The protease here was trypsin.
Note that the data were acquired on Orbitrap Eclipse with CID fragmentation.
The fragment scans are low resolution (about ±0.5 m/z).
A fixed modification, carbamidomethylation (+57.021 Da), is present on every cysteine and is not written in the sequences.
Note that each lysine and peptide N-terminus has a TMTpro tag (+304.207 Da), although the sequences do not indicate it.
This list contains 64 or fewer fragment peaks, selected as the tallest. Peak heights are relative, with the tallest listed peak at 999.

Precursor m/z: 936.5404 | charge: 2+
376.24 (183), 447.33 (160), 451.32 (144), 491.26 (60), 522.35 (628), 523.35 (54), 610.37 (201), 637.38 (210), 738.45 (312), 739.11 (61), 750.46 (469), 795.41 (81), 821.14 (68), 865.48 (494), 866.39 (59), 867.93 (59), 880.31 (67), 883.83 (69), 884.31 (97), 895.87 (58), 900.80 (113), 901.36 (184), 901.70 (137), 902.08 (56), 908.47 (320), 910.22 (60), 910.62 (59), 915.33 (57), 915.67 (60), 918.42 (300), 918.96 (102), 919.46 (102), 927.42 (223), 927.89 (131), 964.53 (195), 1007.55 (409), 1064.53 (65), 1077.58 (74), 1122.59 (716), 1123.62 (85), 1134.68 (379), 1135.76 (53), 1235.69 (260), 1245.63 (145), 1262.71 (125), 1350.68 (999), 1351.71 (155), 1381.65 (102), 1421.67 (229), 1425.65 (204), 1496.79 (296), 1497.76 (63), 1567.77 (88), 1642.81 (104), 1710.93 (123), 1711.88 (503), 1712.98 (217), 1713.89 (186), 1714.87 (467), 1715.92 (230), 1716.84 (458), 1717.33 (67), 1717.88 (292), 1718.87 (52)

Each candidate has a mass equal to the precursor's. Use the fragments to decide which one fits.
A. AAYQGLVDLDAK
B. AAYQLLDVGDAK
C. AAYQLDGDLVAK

Answer: A

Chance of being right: 99%
Peak labels: 376.24 [b1] | 447.33 [b2] | 451.32 [y1] | 522.35 [y2] | 523.35 [y2 isotope] | 610.37 [b3] | 637.38 [y3] | 738.45 [b4] | 750.46 [y4] | 795.41 [b5] | 865.48 [y5] | 866.39 [y5 isotope] | 908.47 [b6] | 927.42 [parent-H2O++] | 964.53 [y6] | 1007.55 [b7] | 1077.58 [y7] | 1122.59 [b8] | 1123.62 [b8 isotope] | 1134.68 [y8] | 1135.76 [y8 isotope] | 1235.69 [b9] | 1245.63 [y9-NH3] | 1262.71 [y9] | 1350.68 [b10] | 1351.71 [b10 isotope] | 1421.67 [b11] | 1425.65 [y10] | 1496.79 [y11] | 1497.76 [y11 isotope]